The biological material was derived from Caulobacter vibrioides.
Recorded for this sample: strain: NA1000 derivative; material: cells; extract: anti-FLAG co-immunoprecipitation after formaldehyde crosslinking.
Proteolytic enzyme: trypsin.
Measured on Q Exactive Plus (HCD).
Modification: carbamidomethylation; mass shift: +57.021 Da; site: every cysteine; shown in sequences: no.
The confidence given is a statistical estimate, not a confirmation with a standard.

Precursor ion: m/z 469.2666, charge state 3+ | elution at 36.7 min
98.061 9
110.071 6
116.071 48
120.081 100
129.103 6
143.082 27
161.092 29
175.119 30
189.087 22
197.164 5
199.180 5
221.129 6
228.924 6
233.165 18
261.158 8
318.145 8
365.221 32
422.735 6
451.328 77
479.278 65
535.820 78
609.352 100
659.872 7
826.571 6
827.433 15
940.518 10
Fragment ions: immonium F 120.081 | y10++ 609.352 | y9++ 535.820 | y8++ 479.278 | y6++ 365.221 | y1 175.119 | a2 161.092 | b2 189.087 | int. FL-CO 233.165 | y7-NH3 827.433 | y8-NH3 940.518 | b3-H2O 318.145 | int. FL 261.158 | y11++ 659.872 | y7++ 422.735
Putative peptide: STFLIDREGVIR 99%
Modifications: none | Monoisotopic mass: 1404.7725 Da | Error: +3.9 ppm | Intensity explained: 73% | Bonds covered: 7 of 11 | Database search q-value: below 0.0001 | Residues the ladder does not order: R7-I11